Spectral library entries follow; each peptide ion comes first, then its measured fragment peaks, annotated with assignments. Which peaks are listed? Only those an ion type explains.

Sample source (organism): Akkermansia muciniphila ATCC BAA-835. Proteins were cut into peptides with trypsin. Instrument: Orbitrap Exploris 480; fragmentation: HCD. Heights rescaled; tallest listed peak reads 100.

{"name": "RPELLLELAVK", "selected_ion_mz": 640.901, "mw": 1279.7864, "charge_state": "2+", "mz": [102.055,129.102,130.086,147.113,246.181,317.218,426.252,430.301,482.795,518.313,609.373,722.460,851.499,964.583,1007.630,1035.620,1106.694,1124.699,1134.688], "intensity": [10,50,22,52,31,13,26,11,20,14,10,15,84,33,13,100,18,6,44], "assignment": ["imm. E","y(1)-H2O","y(1)-NH3","y(1)","y(2)","y(3)","b(7)^2","y(4)","b(8)^2","b(9)^2","b(5)","b(6)","b(7)","b(8)","a(9)","b(9)","a(10)","y(10)","b(10)"]}
Certainty: 99%

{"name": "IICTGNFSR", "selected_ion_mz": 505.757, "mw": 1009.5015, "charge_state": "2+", "mz": [112.087,120.081,158.092,175.119,199.180,227.176,488.248,580.284,681.330,766.329,767.316,784.340,897.426], "intensity": [3,4,9,55,39,9,39,7,11,3,5,100,16], "assignment": ["imm. R-NH3","imm. F","y(1)-NH3","y(1)","a(2)","b(2)","b(5)","y(5)","y(6)","y(7)-H2O","y(7)-NH3","y(7)","y(8)"]}
Certainty: 99%